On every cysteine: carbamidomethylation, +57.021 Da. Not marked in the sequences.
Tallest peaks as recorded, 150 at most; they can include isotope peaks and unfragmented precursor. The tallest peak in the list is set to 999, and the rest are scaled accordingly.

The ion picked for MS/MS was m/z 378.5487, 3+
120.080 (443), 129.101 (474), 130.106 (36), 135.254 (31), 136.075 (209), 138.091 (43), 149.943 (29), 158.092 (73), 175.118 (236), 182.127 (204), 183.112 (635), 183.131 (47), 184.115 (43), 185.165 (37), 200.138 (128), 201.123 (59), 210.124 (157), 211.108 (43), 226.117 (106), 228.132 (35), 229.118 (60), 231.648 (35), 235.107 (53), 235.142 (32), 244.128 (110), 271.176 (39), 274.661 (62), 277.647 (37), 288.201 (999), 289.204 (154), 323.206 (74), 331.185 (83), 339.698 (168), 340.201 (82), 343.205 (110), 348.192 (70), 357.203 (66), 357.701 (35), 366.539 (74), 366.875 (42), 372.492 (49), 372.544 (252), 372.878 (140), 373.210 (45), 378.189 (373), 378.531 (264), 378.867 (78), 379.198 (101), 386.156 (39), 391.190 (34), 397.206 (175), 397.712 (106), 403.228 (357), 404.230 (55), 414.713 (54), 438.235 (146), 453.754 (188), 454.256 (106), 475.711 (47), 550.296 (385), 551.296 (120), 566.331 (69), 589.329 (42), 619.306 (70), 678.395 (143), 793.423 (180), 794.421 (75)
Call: QVLDKFDLR - 99%
Formula: C51H84N14O15 | Calculated mass: 1132.6241 Da | Backbone bonds with an ion: 7 of 8 | Source protein: Electron transfer flavoprotein-ubiquinone oxidoreductase, mitochondrial (let-721, Q11190) | Location: 237-245 | Taxon: Caenorhabditis elegans | Precursor neutral mass: 1132.624 Da | Stretches of unproven order: Q1-V2
Annotated peaks:
175.12 y1
288.20 y2
403.23 y3
550.30 y4
678.40 y5
339.70 y5(2+)
793.42 y6
397.21 y6(2+)
453.75 y7(2+)
228.13 b2
158.09 y1-NH3
271.18 y2-NH3
331.19 y5-NH3(2+)
210.12 b2-H2O
211.11 b2-NH3
323.21 b3-H2O
438.24 b4-H2O
566.33 b5-H2O
357.20 b6-H2O(2+)
414.71 b7-H2O(2+)
200.14 a2
372.54 p-H2O(3+)
201.12 internal-LD-CO
229.12 internal-LD
244.13 internal-DK
120.08 F immonium
289.20 y2 M+1
340.20 y5(2+) M+1
357.70 b6-H2O(2+) M+1
372.88 p-H2O(3+) M+1
373.21 p-H2O(3+) M+2
397.71 y6(2+) M+1
404.23 y3 M+1
454.26 y7(2+) M+1
551.30 y4 M+1
794.42 y6 M+1

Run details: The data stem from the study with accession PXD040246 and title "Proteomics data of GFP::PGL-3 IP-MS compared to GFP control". The sample under study is from Caenorhabditis elegans. Recorded for this sample: material: embryos; treatment: heat stress (26 °C); extract: GFP-Trap immunoprecipitation. Peptides were generated by digestion with trypsin. Acquisition details: instrument Orbitrap Exploris 480, fragmentation HCD.